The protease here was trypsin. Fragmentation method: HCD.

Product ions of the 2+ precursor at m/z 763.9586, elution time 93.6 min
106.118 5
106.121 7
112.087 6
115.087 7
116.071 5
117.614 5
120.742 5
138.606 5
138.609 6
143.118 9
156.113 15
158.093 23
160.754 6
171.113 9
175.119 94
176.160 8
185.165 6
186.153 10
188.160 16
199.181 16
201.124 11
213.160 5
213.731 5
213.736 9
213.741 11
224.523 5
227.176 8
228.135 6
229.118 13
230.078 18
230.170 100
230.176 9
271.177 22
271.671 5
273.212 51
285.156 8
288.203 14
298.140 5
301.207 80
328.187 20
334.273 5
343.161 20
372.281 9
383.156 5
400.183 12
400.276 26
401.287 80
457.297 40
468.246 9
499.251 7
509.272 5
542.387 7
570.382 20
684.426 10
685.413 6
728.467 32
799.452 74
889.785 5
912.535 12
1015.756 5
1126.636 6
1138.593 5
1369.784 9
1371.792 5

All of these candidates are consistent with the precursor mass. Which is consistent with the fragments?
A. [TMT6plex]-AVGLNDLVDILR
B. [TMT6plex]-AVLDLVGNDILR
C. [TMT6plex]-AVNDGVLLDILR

(A)

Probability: 0.99
Assignments: intact tag 230.170; y1 175.119; b1 301.207; y3 401.287; b6 799.452; a1 273.212; b3 457.297; y6 728.467; b2 400.276; y1-17 158.093; y2-17 271.177; internal DLV 328.187; b4 570.382; internal LND 343.161; internal ND 230.078; internal IL-28 199.181; y2 288.203; internal DL 229.118; b7 912.535; internal GLND 400.183; internal DL-28 201.124; b5 684.426; internal GL-28 143.118; internal GL 171.113; a2 372.281; internal GLN 285.156; internal IL 227.176; a4 542.387; b9 1126.636; imm. R-17 112.087; internal LN 228.135; internal LV-28 185.165; internal LV 213.160